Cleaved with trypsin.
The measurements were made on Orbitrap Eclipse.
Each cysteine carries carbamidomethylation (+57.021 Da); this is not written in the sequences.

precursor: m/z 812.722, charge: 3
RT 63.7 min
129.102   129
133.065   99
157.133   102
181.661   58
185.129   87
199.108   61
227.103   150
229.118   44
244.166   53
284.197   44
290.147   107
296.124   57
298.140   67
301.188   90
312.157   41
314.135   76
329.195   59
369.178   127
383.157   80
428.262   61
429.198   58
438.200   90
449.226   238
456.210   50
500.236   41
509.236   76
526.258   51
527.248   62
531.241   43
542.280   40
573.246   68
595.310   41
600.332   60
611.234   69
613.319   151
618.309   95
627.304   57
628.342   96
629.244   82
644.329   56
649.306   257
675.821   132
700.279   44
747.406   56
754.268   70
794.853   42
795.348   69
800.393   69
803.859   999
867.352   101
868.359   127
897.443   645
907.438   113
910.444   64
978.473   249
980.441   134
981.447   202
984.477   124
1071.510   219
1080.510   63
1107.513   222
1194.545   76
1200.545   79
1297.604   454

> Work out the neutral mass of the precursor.
It is 2435.144 Da, since (m/z − 1.00728) × 3 gives that value.

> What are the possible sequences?
AIVEEAPAEASAPESSPGDAEVGPR 0.99

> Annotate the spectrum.
329.195 y3 +GPR | 428.262 y4 +V | 628.342 y6 +AE | 800.393 y8 +GD | 897.443 y9 +P | 449.226 y9^2 | 984.477 y10 +S | 1071.510 y11 +S | 1200.545 y12 +E | 1297.604 y13 +P | 649.306 y13^2 | 185.129 b2 +AI | 284.197 b3 +V | 542.280 b5 +EE | 613.319 b6 +A | 527.248 y11-H2O^2 | 675.821 y14-H2O^2 | 595.310 b6-H2O | 157.133 a2 | 296.124 int PES-H2O | 298.140 int EAP | 314.135 int PES | 369.178 int EAPA | 429.198 int VEEA | 456.210 int PAEAS

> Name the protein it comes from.
Probable multifunctional mycocerosic acid synthase membrane-associated Mas (mas, I6Y231), residues 424 to 448.

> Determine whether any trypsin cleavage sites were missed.
No, none.